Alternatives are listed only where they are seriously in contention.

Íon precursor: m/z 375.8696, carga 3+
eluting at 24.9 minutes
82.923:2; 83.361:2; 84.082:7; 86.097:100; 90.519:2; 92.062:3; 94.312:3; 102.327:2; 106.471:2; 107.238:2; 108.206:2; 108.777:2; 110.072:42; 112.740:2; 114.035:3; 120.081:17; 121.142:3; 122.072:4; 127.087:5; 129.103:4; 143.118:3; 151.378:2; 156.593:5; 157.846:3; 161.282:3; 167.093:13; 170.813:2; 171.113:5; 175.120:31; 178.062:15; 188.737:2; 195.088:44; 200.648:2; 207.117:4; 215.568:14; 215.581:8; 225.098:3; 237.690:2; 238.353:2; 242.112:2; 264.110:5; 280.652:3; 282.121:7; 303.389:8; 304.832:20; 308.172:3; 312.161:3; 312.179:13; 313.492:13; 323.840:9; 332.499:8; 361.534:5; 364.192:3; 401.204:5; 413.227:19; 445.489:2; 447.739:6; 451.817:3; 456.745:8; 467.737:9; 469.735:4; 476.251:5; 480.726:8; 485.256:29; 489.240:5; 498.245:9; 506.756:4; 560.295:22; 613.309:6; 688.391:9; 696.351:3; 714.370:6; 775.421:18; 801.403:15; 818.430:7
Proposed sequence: (carb)-IGHSKFTHR
Certainty: 0.45
Also possible: IGHSK(carb)FTHR (prob. 0.30)
Neutral mass: 1124.587 Da
Matched peaks for the first candidate: imm(K-NH3) = 84.082, imm(L/I) = 86.097, imm(H) = 110.072, imm(F) = 120.081, a1 = 129.103, y2++ = 156.593, int. GH-CO = 167.093, y1 = 175.120, int. GH = 195.088, y3++ = 207.117, int. HS = 225.098, int. GHS-H2O = 264.110, y4++ = 280.652, int. GHS = 282.121, y7+++ = 304.832, y2 = 312.179, y8+++ = 323.840, y3 = 413.227, y7-H2O++ = 447.739, y7++ = 456.745, y8++ = 485.256, y4 = 560.295, y5 = 688.391, b6-NH3 = 696.351, y6 = 775.421

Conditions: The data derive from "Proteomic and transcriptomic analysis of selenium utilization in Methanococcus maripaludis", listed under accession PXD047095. The sample was taken from Methanococcus maripaludis. Sample conditions: strain: JJ (DSM 2067); genome: CP026606; material: cells; medium: McSe medium. Proteolysis: trypsin. Fragment spectra were generated by HCD and measured on Q Exactive.